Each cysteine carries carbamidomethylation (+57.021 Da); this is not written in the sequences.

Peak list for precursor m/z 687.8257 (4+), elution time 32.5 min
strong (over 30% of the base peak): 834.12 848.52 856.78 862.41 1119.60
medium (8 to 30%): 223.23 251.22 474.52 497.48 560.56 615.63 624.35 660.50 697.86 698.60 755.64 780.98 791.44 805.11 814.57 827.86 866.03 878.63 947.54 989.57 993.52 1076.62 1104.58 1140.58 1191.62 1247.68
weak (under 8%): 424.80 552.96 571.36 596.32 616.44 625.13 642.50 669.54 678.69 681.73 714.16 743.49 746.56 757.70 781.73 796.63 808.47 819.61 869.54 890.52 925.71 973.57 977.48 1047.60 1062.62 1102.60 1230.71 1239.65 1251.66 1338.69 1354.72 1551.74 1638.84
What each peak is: {"y(5)": 660.50, "y(6) +M": 791.44, "y(7) +G": 848.52, "y(7)++": 424.80, "y(8) +V": 947.54, "y(8)++": 474.52, "y(9) +D": 1062.62, "y(10) +G": 1119.60, "y(10)++": 560.56, "y(11) +Q": 1247.68, "y(12)++ +F": 697.86, "y(13)++ +D": 755.64, "y(14)++ +V": 805.11, "y(18)+++": 714.16, "y(20)+++ +AE": 780.98, "y(21)+++ +T": 814.57, "b(2) +YS": 251.22, "b(9)": 993.52, "b(10) +F": 1140.58, "b(11) +V": 1239.65, "b(12) +D": 1354.72, "y(5)-H2O": 642.50, "y(10)-NH3": 1102.60, "y(11)-NH3": 1230.71, "y(13)-H2O++": 746.56, "y(15)-H2O++": 869.54, "a(2)": 223.23, "b(9)++ or y(4)": 497.48, "y(11)++ or y(16)+++": 624.35, "y(23)+++ or b(23)-H2O+++": 862.41, "y(15)++ or b(8)": 878.63}
Candidate: YSGTAERLDFVDFQGDVGMYGHRK, 99%
Mods: none
Calculated mass: 2747.2762 Da
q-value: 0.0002
Residues whose order the peaks leave open: Y1-S2, A5-E6, R7-D9, Y20-K24

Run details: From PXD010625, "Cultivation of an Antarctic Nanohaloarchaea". The sample: run type: fraction series; organism: Candidatus Nanohaloarchaeum antarcticus with Halorubrum lacusprofundi (enrichment co-culture); material: cells (whole cell protein extract); extract: SDS-PAGE gel slice, in-gel trypsin digest; fraction: gel slice 52-95 kDa. Digestion: trypsin. Instrument: Orbitrap Fusion Lumos. MS2 resolution: low (0.5 m/z tolerance).